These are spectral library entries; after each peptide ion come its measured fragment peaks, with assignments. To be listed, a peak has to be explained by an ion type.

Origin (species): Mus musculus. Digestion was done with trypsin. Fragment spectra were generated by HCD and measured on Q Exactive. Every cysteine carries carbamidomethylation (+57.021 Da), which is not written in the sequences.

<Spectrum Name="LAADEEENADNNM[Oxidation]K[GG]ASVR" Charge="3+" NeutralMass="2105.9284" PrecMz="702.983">
<peaks>
  <peak mz="157.1333" intensity="894" annotation="a2"/>
  <peak mz="175.1186" intensity="402" annotation="y1"/>
  <peak mz="185.1283" intensity="999" annotation="b2"/>
  <peak mz="187.0710" intensity="108" annotation="int(AD)"/>
  <peak mz="245.0770" intensity="117" annotation="int(DE)"/>
  <peak mz="256.1665" intensity="84" annotation="b3"/>
  <peak mz="258.1084" intensity="108" annotation="int(AAD)"/>
  <peak mz="274.1860" intensity="97" annotation="y2"/>
  <peak mz="361.2188" intensity="558" annotation="y3"/>
  <peak mz="432.2542" intensity="485" annotation="y4"/>
  <peak mz="618.2913" intensity="101" annotation="y10²⁺"/>
  <peak mz="674.3975" intensity="222" annotation="y5"/>
  <peak mz="675.3084" intensity="253" annotation="y11²⁺"/>
  <peak mz="795.8510" intensity="121" annotation="y13-NH3²⁺"/>
  <peak mz="935.4785" intensity="96" annotation="y7"/>
  <peak mz="1049.5096" intensity="133" annotation="y8"/>
  <peak mz="1164.5405" intensity="280" annotation="y9"/>
  <peak mz="1349.6199" intensity="100" annotation="y11"/>
</peaks>
</Spectrum>
Assignment confidence: confident, 99%

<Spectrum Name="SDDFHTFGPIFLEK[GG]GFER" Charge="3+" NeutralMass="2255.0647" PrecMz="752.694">
<peaks>
  <peak mz="175.1193" intensity="280" annotation="y1"/>
  <peak mz="243.1335" intensity="59" annotation="int(LE)"/>
  <peak mz="304.1610" intensity="85" annotation="y2"/>
  <peak mz="318.0907" intensity="76" annotation="b3"/>
  <peak mz="431.2122" intensity="83" annotation="y6-H2O²⁺"/>
  <peak mz="451.2273" intensity="82" annotation="y3"/>
  <peak mz="502.7087" intensity="234" annotation="b9²⁺"/>
  <peak mz="508.2505" intensity="874" annotation="y4"/>
  <peak mz="559.2487" intensity="58" annotation="b10²⁺"/>
  <peak mz="570.2951" intensity="69" annotation="y8²⁺"/>
  <peak mz="602.2194" intensity="152" annotation="b5"/>
  <peak mz="703.2645" intensity="212" annotation="b6"/>
  <peak mz="750.3889" intensity="764" annotation="y5"/>
  <peak mz="832.3247" intensity="156" annotation="b7-H2O"/>
  <peak mz="850.3366" intensity="84" annotation="b7"/>
  <peak mz="861.4190" intensity="161" annotation="y6-H2O"/>
  <peak mz="879.4312" intensity="999" annotation="y6"/>
  <peak mz="889.3535" intensity="60" annotation="b8-H2O"/>
  <peak mz="907.3571" intensity="743" annotation="b8"/>
  <peak mz="992.5173" intensity="676" annotation="y7"/>
  <peak mz="1117.4917" intensity="645" annotation="b10"/>
  <peak mz="1139.5769" intensity="517" annotation="y8"/>
  <peak mz="1252.6622" intensity="65" annotation="y9"/>
  <peak mz="1264.5604" intensity="239" annotation="b11"/>
</peaks>
</Spectrum>
Assignment confidence: confident, 99%

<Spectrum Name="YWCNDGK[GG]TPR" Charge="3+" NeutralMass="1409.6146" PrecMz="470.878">
<peaks>
  <peak mz="133.0427" intensity="129" annotation="imm(C(cam))"/>
  <peak mz="136.0754" intensity="999" annotation="imm(Y)"/>
  <peak mz="159.0912" intensity="255" annotation="imm(W)"/>
  <peak mz="175.1185" intensity="98" annotation="y1"/>
  <peak mz="272.1709" intensity="272" annotation="y2"/>
  <peak mz="275.0792" intensity="56" annotation="int(CN)"/>
  <peak mz="308.1810" intensity="49" annotation="y4²⁺"/>
  <peak mz="322.1540" intensity="263" annotation="a2"/>
  <peak mz="347.1169" intensity="50" annotation="int(WC)"/>
  <peak mz="350.1489" intensity="112" annotation="b2"/>
  <peak mz="373.2184" intensity="340" annotation="y3"/>
  <peak mz="390.1054" intensity="72" annotation="int(CND)"/>
  <peak mz="522.2347" intensity="41" annotation="y8-H2O²⁺"/>
  <peak mz="522.7289" intensity="67" annotation="y8-NH3²⁺"/>
  <peak mz="531.2430" intensity="87" annotation="y8²⁺"/>
  <peak mz="615.3583" intensity="60" annotation="y4"/>
  <peak mz="672.3766" intensity="142" annotation="y5"/>
  <peak mz="787.4044" intensity="118" annotation="y6"/>
  <peak mz="901.4454" intensity="96" annotation="y7"/>
</peaks>
</Spectrum>
Assignment confidence: confident, 98%